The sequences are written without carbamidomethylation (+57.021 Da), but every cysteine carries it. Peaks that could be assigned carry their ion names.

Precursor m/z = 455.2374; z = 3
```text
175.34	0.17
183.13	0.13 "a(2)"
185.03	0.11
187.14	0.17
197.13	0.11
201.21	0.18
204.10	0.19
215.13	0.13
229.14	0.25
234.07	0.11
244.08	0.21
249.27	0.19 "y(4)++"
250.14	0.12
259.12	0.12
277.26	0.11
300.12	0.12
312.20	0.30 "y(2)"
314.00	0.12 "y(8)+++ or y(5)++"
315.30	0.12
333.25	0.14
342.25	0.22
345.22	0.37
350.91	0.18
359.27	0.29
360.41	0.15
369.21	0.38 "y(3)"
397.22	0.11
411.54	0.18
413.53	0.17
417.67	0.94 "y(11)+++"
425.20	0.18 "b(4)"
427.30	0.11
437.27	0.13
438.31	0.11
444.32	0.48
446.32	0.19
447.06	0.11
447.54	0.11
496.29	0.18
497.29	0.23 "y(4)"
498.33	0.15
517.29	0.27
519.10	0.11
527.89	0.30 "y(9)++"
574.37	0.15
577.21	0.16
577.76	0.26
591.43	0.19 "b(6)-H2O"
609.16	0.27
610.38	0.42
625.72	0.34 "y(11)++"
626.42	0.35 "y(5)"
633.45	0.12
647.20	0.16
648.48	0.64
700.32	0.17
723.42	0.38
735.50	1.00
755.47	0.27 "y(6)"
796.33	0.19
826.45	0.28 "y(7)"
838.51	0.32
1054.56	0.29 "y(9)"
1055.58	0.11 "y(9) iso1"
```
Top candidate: LPVDLAEEQGHR
Confidence in the match: very strong
Modifications: none
Monoisotopic mass: 1362.6892 Da
Bonds covered: 9 of 11
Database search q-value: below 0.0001
Neutral mass: 1362.690 Da

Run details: The sample comes from Mus musculus. Conditions of this sample: material: oncogene-expressing (E1A, HRas G12V) mouse embryonic fibroblasts; genotype: Rnf144b knockdown (shRNA); medium: DMEM with 10% FBS. The protein sample was treated with trypsin for digestion. Run on Orbitrap Eclipse, fragmented with HCD. The fragment scans are low resolution (about ±0.5 m/z).